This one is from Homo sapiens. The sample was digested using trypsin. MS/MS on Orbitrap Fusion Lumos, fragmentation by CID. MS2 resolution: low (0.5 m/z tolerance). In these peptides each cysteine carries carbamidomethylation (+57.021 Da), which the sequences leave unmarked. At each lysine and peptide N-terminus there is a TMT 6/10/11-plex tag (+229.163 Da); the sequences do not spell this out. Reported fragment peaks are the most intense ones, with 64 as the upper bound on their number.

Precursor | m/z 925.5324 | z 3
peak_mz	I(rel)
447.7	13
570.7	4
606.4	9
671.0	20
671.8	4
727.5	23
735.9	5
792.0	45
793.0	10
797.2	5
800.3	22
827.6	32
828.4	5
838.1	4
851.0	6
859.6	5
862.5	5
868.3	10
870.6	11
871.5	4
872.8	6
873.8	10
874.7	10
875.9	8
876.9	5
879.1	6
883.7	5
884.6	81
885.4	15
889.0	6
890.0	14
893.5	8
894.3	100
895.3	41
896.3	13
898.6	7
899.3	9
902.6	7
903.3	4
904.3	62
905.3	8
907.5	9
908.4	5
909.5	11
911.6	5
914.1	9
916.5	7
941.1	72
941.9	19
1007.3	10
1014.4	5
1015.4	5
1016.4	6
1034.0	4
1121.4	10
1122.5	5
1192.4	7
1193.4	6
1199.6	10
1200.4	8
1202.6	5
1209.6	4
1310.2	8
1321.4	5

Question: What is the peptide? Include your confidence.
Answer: LLVKEVAELEANLPCTCK
Match probability: 0.99

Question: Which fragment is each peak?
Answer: 447.7 [y5++ or b4-H2O++], 606.4 [b7++], 671.0 [b8++], 727.5 [b9++], 792.0 [b10++], 797.2 [y4], 827.6 [b11++], 884.6 [b12++], 894.3 [y5], 895.3 [y5 iso1], 941.1 [b13++], 1007.3 [y6], 1121.4 [y7], 1122.5 [y7 iso1], 1192.4 [y8], 1193.4 [y8 iso1], 1321.4 [y9]

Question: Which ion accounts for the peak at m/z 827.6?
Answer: m/z 827.6 represents b11++, namely the first 11 residues (LLVKEVAELEA), charge 2+.